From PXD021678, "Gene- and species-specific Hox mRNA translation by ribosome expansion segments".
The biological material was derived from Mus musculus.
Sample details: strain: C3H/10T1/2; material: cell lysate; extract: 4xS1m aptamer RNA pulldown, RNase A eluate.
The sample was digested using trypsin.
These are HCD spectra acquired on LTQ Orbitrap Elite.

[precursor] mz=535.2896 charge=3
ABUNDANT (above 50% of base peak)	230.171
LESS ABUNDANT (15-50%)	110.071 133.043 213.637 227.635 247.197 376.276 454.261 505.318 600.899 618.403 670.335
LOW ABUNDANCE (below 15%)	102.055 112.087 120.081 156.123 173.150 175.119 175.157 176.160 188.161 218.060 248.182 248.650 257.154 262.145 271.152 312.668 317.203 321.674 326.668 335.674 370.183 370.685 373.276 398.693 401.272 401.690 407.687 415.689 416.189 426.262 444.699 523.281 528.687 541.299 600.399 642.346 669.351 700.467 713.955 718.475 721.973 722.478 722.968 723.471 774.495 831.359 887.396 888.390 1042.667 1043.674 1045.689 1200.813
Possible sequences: {"(+229.16)-SHSEC(+57.02)GVLEK(+229.16)": 0.99}
Mods: a TMT 6/10/11-plex tag on the N-terminus, carbamidomethylation on C5 and a TMT 6/10/11-plex tag on K10 | Theoretical neutral mass: 1602.8441 Da | Precursor error: +1.8 ppm | Cleavages seen: 9 of 9 | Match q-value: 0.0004 | Protein match: Probable ATP-dependent RNA helicase DDX20 (Ddx20, Q9JJY4) | Precursor neutral mass: 1602.847 Da
Annotation: 102.055: imm(E); 110.071: imm(H); 133.043: imm(C(cam)); 227.635: b2^2; 230.171: intact tag; 262.145: b3-H2O^2; 271.152: b3^2; 317.203: b1; 326.668: b4-H2O^2; 335.674: b4^2; 376.276: y1; 415.689: b5^2; 426.262: a2; 454.261: b2; 505.318: y2; 523.281: b3-H2O; 541.299: b3; 600.399: y3-H2O; 618.403: y3; 642.346: a4; 670.335: b4; 774.495: y5; 887.396: b6